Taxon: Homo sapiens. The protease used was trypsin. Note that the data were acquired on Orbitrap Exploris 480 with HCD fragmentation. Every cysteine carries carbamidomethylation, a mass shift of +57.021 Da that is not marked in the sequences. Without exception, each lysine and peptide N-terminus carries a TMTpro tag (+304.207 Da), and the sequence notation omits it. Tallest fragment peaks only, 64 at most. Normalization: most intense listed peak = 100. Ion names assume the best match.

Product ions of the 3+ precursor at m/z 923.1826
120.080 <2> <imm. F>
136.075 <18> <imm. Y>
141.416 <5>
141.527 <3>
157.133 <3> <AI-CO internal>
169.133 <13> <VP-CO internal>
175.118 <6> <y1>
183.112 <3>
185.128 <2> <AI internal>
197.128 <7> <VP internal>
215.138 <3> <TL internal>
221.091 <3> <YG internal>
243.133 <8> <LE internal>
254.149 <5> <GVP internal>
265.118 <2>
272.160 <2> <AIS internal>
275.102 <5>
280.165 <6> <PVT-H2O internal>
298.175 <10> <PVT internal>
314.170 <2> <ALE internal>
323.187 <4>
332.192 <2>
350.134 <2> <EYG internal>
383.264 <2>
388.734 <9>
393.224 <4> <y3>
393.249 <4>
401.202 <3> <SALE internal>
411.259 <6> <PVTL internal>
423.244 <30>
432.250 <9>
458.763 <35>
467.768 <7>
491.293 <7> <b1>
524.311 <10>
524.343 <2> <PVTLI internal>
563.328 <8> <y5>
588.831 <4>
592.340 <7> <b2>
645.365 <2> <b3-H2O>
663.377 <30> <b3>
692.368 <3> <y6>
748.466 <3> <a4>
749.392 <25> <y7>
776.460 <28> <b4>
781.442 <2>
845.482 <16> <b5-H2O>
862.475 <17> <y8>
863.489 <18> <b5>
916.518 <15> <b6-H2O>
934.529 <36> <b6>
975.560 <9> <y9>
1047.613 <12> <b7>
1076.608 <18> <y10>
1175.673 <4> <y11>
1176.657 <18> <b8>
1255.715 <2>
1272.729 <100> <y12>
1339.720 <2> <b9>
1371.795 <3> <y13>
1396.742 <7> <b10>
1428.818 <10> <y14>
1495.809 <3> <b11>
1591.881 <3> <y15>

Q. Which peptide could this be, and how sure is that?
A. WTAISALEYGVPVTLIGEAVFAR
Probability: 0.99

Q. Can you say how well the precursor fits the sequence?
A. The expected m/z is 923.1833, making the error -0.8 ppm.

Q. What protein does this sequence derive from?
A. 6-phosphogluconate dehydrogenase, decarboxylating (PGD, P52209), residues 266 to 288.

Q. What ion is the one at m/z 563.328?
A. The peak at m/z 563.328 is assigned to y5, which represents the last 5 residues (AVFAR), charge 1+.